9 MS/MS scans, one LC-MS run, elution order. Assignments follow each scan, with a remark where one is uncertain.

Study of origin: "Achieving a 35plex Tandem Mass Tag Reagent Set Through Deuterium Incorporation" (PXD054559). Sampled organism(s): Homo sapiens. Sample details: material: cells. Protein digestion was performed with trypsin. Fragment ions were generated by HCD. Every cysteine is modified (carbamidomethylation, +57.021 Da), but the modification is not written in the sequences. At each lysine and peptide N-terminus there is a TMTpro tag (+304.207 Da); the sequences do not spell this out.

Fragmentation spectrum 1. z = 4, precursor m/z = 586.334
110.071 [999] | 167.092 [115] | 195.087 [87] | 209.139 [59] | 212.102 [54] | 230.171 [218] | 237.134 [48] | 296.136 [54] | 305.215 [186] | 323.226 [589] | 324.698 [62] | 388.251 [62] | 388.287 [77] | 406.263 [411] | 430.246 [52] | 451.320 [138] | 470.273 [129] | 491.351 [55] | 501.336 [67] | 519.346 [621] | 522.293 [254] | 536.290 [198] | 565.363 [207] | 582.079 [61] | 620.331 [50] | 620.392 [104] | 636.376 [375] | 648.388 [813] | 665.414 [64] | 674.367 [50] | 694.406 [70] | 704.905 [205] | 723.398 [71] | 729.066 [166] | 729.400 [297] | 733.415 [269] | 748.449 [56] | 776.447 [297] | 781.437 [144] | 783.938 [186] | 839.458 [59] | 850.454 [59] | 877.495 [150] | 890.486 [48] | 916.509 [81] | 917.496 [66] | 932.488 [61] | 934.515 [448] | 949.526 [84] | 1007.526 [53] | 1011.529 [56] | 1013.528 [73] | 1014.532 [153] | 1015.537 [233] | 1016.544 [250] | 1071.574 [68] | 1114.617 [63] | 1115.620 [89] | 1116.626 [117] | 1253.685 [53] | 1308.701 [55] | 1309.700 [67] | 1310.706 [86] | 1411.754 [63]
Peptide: TLEQEDSSSKKR plus a sodium ion in place of a proton (+21.982 Da), site not determined
Confidence: tentative
Peak identities:
- y8(2+), 783.938
- b1, 406.263
- b2, 519.346
- b3, 648.388
- b4, 776.447
- b11(3+), 723.398
- y9-17(2+), 839.458
- b2-18, 501.336
- a2, 491.351
- a3, 620.392
- a4, 748.449
- p-17(4+), 582.079
- p(3+), 781.437
- internal-SSSK, 694.406
- intact tag, 305.215

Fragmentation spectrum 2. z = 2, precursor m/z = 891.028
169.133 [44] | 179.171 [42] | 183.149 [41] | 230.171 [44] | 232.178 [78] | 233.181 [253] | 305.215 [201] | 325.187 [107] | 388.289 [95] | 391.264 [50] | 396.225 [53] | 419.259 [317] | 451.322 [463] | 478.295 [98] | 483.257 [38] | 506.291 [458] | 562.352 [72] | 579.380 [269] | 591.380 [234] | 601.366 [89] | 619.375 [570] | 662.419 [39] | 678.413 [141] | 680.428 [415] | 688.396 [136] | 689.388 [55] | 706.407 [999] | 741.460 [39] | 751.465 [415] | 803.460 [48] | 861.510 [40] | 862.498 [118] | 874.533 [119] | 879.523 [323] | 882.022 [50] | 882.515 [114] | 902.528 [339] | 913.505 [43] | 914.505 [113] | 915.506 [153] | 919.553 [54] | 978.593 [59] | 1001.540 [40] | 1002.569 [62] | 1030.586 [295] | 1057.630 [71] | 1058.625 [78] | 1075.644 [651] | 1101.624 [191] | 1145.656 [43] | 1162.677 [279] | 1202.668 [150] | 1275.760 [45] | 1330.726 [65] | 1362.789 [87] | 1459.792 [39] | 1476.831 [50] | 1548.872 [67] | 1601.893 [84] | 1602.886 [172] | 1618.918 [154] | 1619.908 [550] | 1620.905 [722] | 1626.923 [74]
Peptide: NSLSPVQATQK
Confidence: firm
Monoisotopic mass: 1780.0340 Da
Matched intensity: 73%
Backbone bonds with an ion: 10 of 10
Species: Homo sapiens
Peak identities:
- y1, 451.322
- y2, 579.380
- y3, 680.428
- y4, 751.465
- y5, 879.523
- y6, 978.593
- y7, 1075.644
- y8, 1162.677
- y9, 1275.760
- y10, 1362.789
- b1, 419.259
- b2, 506.291
- b3, 619.375
- b4, 706.407
- b5, 803.460
- b6, 902.528
- b7, 1030.586
- b8, 1101.624
- b9, 1202.668
- b10, 1330.726
- y2-17, 562.352
- y3-18, 662.419
- y5-18, 861.510
- y5-17, 862.498
- y7-18, 1057.630
- y7-17, 1058.625
- y8-17, 1145.656
- b3-18, 601.366
- b4-18, 688.396
- a1, 391.264
- a2, 478.295
- a3, 591.380
- a4, 678.413
- a6, 874.533
- p-18(2+), 882.022
- p-17(2+), 882.515
- internal-PVQ, 325.187
- internal-PVQA, 396.225
- intact tag, 305.215

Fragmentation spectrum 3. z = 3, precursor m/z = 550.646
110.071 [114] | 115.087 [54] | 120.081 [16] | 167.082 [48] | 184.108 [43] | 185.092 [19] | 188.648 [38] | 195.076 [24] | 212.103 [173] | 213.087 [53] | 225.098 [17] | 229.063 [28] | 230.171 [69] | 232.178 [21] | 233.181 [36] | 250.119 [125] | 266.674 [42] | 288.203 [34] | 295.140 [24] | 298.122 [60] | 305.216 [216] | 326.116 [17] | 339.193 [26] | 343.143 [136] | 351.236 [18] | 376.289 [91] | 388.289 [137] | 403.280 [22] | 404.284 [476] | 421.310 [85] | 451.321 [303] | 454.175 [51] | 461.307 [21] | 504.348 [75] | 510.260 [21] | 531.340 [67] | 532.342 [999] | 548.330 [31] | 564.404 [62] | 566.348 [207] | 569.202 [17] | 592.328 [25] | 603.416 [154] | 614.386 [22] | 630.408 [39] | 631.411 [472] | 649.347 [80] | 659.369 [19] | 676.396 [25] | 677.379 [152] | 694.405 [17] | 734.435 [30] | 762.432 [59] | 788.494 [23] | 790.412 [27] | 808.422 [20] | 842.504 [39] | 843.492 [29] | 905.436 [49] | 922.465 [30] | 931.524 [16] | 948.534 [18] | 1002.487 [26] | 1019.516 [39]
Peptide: VQVPNMQ[Ammonia-loss]DK
Confidence: fair
Other candidates: VQVPN[Ammonia-loss]MQDK (speculative)
Peak identities for the first candidate:
- y1, 451.321
- y2, 566.348
- y3, 677.379
- y3(2+), 339.193
- y4, 808.422
- y5, 922.465
- y6, 1019.516
- y6(2+), 510.260
- b1, 404.284
- b2, 532.342
- b3, 631.411
- b5, 842.504
- y3-18, 659.369
- y4-18, 790.412
- y5-17, 905.436
- y6-17, 1002.487
- b3-17, 614.386
- a1, 376.289
- a2, 504.348
- a3, 603.416
- internal-PN-28, 184.108
- internal-PN, 212.103
- internal-PNM, 343.143
- internal-PNMQ[Ammonia-loss], 454.175
- internal-PNMQ[Ammonia-loss]D, 569.202
- intact tag, 305.216

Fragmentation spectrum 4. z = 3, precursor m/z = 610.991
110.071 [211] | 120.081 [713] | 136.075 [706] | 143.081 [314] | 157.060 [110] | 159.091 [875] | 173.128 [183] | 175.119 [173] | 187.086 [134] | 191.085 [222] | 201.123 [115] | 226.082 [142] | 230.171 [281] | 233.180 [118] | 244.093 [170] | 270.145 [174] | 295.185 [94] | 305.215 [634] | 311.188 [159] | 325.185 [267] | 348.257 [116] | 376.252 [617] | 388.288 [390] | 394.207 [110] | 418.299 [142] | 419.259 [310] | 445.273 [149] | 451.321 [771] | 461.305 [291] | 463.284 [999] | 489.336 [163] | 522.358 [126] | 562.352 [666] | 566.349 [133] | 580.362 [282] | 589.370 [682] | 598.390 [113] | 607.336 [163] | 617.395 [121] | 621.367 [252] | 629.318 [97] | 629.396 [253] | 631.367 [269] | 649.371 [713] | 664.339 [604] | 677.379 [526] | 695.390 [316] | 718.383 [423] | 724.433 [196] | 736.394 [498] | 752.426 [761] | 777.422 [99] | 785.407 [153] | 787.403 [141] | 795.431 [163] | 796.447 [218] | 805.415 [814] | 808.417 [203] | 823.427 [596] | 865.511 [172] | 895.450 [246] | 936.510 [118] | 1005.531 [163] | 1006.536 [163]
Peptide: unassigned

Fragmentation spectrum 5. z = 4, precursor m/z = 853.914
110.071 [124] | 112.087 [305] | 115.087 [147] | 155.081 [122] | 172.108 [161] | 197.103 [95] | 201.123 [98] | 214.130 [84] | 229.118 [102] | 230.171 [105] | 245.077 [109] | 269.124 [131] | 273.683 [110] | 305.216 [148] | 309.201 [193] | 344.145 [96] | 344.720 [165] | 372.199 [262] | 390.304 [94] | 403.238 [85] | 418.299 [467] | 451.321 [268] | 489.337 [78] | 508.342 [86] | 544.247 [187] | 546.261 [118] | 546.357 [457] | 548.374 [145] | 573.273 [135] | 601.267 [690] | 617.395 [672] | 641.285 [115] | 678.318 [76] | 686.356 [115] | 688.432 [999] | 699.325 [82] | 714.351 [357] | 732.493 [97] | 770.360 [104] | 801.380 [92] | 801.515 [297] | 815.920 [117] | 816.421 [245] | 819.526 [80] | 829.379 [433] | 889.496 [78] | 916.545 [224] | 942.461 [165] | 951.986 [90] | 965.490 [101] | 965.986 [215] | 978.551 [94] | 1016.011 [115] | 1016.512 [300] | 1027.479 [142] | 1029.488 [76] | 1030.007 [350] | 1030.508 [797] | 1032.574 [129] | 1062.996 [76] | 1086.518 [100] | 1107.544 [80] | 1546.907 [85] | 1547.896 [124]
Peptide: LQAALDDEEAGGRPAMEPGNGSLDLGGDS[Dehydrated]AGR
Confidence: tentative
Peak identities:
- y4, 372.199
- y6, 544.247
- y7, 601.267
- y8, 714.351
- y9, 829.379
- y10, 942.461
- y11, 1029.488
- y12, 1086.518
- b1, 418.299
- b2, 546.357
- b3, 617.395
- b4, 688.432
- b5, 801.515
- b6, 916.545
- b13(2+), 815.920
- b16(2+), 965.490
- b17(2+), 1030.007
- y2-18, 214.130
- a1, 390.304
- internal-PG, 155.081
- internal-SL, 201.123
- internal-LD, 229.118
- internal-DE, 245.077
- internal-PGN, 269.124
- internal-LDD, 344.145
- R-17 immonium, 112.087
- intact tag, 305.216
- b16(2+)+i, 965.986
- b17(2+)+i, 1030.508

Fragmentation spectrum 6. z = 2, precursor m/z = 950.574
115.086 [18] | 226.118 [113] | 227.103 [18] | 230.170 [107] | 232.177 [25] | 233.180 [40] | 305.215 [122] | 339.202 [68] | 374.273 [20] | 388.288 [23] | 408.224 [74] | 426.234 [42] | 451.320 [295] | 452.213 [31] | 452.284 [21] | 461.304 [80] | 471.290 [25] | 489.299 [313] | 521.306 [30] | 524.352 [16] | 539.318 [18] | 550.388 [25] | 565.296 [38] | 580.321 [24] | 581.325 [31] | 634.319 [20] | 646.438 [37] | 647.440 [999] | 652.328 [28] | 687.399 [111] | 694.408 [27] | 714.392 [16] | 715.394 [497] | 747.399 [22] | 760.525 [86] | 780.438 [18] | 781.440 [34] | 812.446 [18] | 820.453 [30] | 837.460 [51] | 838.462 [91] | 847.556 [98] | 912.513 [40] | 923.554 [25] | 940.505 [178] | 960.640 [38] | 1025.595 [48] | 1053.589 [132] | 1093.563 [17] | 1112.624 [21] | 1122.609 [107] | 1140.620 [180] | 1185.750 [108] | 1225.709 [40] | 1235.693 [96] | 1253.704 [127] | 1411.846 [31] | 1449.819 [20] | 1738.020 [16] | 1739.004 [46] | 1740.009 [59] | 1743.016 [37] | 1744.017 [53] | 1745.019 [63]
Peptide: PSPEPQISIPVK
Confidence: firm
Monoisotopic mass: 1899.1326 Da
Matched intensity: 80%
Backbone bonds with an ion: 9 of 11
Species: Homo sapiens
Peak identities:
- y1, 451.320
- y2, 550.388
- y3, 647.440
- y4, 760.525
- y5, 847.556
- y6, 960.640
- y8, 1185.750
- y10, 1411.846
- b2, 489.299
- b4, 715.394
- b5, 812.446
- b6, 940.505
- b7, 1053.589
- b8, 1140.620
- b9, 1253.704
- b11, 1449.819
- b2-18, 471.290
- b8-18, 1122.609
- b9-18, 1235.693
- a1, 374.273
- a2, 461.304
- a4, 687.399
- a6, 912.513
- a7, 1025.595
- a8, 1112.624
- a9, 1225.709
- internal-PQ, 226.118
- internal-PE, 227.103
- internal-PQI, 339.202
- internal-PQIS, 426.234
- internal-PEPQ, 452.213
- internal-PQISI, 539.318
- internal-PEPQI, 565.296
- internal-PEPQIS, 652.328
- intact tag, 305.215

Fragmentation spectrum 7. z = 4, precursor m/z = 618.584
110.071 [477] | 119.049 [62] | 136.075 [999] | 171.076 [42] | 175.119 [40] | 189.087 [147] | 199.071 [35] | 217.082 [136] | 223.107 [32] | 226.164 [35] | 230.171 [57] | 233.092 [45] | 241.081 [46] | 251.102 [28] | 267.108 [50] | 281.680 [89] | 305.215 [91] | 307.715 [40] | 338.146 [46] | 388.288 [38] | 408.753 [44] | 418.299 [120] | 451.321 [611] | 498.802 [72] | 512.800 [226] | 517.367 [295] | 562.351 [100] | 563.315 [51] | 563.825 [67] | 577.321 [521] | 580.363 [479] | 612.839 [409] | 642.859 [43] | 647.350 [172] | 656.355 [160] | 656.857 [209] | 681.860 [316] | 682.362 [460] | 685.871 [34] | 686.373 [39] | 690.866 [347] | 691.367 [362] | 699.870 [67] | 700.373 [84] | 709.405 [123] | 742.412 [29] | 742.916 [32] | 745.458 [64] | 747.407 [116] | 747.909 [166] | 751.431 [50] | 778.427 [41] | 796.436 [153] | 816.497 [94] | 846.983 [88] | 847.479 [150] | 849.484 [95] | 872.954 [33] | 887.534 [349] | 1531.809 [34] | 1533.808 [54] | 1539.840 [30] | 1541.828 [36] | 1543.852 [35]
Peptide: LVPMAAHEASSLYSEEK at M+1
Confidence: firm
Monoisotopic mass: 2469.3071 Da
Matched intensity: 78%
Backbone bonds with an ion: 14 of 16
Species: Homo sapiens
Peak identities:
- y1, 451.321
- y1(2+), 226.164
- y2, 580.363
- y3, 709.405
- y4, 796.436
- b1, 418.299
- b2, 517.367
- b4, 745.458
- b5, 816.497
- b6, 887.534
- b7(2+), 512.800
- b8(2+), 577.321
- b9(2+), 612.839
- b10(2+), 656.355
- b11(2+), 699.870
- y2-18, 562.351
- y2-18(2+), 281.680
- y4-18, 778.427
- b10-18(2+), 647.350
- b11-18(2+), 690.866
- b12-18(2+), 747.407
- internal-SE-28, 189.087
- internal-SE-18, 199.071
- internal-SE, 217.082
- internal-YS-28, 223.107
- internal-YS-18, 233.092
- internal-YS, 251.102
- internal-HE, 267.108
- internal-AHE, 338.146
- H immonium, 110.071
- Y immonium, 136.075
- intact tag, 305.215
- b10(2+)+i, 656.857
- b11-18(2+)+i, 691.367
- b11(2+)+i, 700.373
- b12-18(2+)+i, 747.909

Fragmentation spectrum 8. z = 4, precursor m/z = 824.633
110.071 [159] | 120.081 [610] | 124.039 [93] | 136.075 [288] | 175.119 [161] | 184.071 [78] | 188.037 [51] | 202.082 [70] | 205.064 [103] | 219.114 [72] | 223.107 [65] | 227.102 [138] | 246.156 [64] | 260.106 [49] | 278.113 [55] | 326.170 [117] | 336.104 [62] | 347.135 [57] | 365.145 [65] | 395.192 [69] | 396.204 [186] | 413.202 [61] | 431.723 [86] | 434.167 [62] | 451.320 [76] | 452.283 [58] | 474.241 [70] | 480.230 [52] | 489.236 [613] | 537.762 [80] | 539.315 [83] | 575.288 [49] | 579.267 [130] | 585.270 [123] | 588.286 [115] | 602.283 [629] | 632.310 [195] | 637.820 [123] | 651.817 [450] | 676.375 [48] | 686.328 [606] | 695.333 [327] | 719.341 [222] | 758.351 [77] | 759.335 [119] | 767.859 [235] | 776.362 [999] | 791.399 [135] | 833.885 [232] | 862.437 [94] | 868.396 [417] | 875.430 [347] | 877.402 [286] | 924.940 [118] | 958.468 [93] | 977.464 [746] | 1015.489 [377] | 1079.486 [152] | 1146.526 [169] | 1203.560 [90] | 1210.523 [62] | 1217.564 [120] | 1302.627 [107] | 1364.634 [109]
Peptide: FSHDADPEVSYNSIFAMGM[Oxidation]VGSGTNNAR at M+1
Confidence: good
Other candidates: FSHDADPEVSYNSIFAM[Oxidation]GMVGSGTNNAR at M+1 (speculative)
Monoisotopic mass: 3293.5042 Da
Matched intensity: 92%
Backbone bonds with an ion: 22 of 27
Species: Homo sapiens
Peak identities for the first candidate:
- y1, 175.119
- y2, 246.156
- y4, 474.241
- y5, 575.288
- y6, 632.310
- y7, 719.341
- y8, 776.362
- y9, 875.430
- y11, 1079.486
- y12, 1210.523
- b1, 452.283
- b2, 539.315
- b3, 676.375
- b4, 791.399
- b4(2+), 396.204
- b5, 862.437
- b5(2+), 431.723
- b6, 977.464
- b6(2+), 489.236
- b7(2+), 537.762
- b8, 1203.560
- b8(2+), 602.283
- b9, 1302.627
- b9(2+), 651.817
- b10(2+), 695.333
- b12(2+), 833.885
- b13(2+), 877.402
- y8-18, 758.351
- y8-17, 759.335
- y10-64, 958.468
- y11-64, 1015.489
- y12-64, 1146.526
- y13-64, 1217.564
- y14-64, 1364.634
- b6-18(2+), 480.230
- b10-18(2+), 686.328
- b11-18(2+), 767.859
- b13-18(2+), 868.396
- b14-18(2+), 924.940
- internal-NS-18, 184.071
- internal-NS, 202.082
- internal-GM[Oxidation], 205.064
- internal-FA, 219.114
- internal-PE, 227.102
- internal-AMG, 260.106
- internal-YN, 278.113
- internal-PEV, 326.170
- internal-MGM[Oxidation], 336.104
- internal-SYN-18, 347.135
- internal-SYN, 365.145
- internal-PEVS, 413.202
- H immonium, 110.071
- F immonium, 120.081
- Y immonium, 136.075

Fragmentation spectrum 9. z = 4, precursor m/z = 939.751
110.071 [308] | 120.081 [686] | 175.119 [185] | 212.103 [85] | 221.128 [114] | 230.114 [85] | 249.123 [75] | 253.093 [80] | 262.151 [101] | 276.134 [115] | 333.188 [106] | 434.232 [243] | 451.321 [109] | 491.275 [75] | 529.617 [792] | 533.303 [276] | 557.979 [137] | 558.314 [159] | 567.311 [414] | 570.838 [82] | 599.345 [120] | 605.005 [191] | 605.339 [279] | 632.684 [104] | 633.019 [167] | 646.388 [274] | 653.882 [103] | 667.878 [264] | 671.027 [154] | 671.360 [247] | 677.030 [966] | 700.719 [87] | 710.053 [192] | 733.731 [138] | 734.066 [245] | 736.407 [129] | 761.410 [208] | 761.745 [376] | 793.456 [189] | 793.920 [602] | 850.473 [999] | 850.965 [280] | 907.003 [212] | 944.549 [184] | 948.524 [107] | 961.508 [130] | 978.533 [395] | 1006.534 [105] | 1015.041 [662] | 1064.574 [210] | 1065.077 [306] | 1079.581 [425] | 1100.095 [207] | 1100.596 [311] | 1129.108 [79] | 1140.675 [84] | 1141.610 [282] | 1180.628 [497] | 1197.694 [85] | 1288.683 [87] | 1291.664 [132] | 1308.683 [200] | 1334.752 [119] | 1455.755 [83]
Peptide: RGPESLPVGHHDIITDVATFQTTQGFIVTASR at M+1
Confidence: firm
Monoisotopic mass: 3753.9763 Da
Matched intensity: 85%
Backbone bonds with an ion: 24 of 31
Species: Homo sapiens
Peak identities:
- y1, 175.119
- y2, 262.151
- y3, 333.188
- y4, 434.232
- y5, 533.303
- y6, 646.388
- y7, 793.456
- y8, 850.473
- y9, 978.533
- y10, 1079.581
- y11, 1180.628
- y12, 1308.683
- y13, 1455.755
- b6, 944.549
- b8, 1140.675
- b8(2+), 570.838
- b9, 1197.694
- b9(2+), 599.345
- b10, 1334.752
- b10(2+), 667.878
- b11(2+), 736.407
- b11(3+), 491.275
- b12(2+), 793.920
- b12(3+), 529.617
- b13(3+), 567.311
- b14(2+), 907.003
- b14(3+), 605.005
- b16(2+), 1015.041
- b16(3+), 677.030
- b17(2+), 1064.574
- b17(3+), 710.053
- b18(2+), 1100.095
- b18(3+), 733.731
- b29(3+), 1141.610
- y9-17, 961.508
- y12-17, 1291.664
- b15-18(2+), 948.524
- b16-17(2+), 1006.534
- internal-QT-18, 212.103
- internal-TF-28, 221.128
- internal-QT, 230.114
- internal-TF, 249.123
- internal-HD, 253.093
- internal-FQ, 276.134
- H immonium, 110.071
- F immonium, 120.081
- b14(3+)+i, 605.339
- b18(3+)+i, 734.066
- b17(2+)+i, 1065.077
- b18(2+)+i, 1100.596